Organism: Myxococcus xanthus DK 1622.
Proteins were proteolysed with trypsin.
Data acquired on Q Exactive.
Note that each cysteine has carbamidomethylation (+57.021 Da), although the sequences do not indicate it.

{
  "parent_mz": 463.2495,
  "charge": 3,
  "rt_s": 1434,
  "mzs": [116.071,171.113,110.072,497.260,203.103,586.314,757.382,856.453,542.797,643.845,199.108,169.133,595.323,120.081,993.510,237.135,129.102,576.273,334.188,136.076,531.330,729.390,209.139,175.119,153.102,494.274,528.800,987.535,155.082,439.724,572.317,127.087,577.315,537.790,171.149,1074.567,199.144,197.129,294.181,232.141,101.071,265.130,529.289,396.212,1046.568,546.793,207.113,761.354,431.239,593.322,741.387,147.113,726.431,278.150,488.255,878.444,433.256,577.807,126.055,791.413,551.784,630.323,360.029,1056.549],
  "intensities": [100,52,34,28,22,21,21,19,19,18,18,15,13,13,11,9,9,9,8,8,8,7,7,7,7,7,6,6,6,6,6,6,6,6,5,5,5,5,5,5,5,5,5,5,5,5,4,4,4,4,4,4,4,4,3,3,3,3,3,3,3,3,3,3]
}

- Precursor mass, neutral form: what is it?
  In daltons, 1386.727, from (m/z − 1.00728) × 3.

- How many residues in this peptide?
  Residues: 13.

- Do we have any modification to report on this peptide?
  No reportable modification.

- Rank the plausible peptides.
    TPPVHVTRPAESP	confident

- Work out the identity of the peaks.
  116.071 y1; 203.103 y2; 757.382 y7; 856.453 y8; 993.510 y9; 497.260 y9(2+); 546.793 y10(2+); 595.323 y11(2+); 643.845 y12(2+); 199.108 b2; 528.800 b10(2+); 593.322 b11(2+); 488.255 y9-18(2+); 1074.567 y10-18; 537.790 y10-18(2+); 586.314 y11-18(2+); 278.150 b3-18; 171.113 a2; 169.133 internal-PV-28; 197.129 internal-PV; 209.139 internal-VH-28; 237.135 internal-VH; 294.181 internal-PPV; 334.188 internal-PVH; 431.239 internal-PPVH; 433.256 internal-PVHV; 110.072 imm H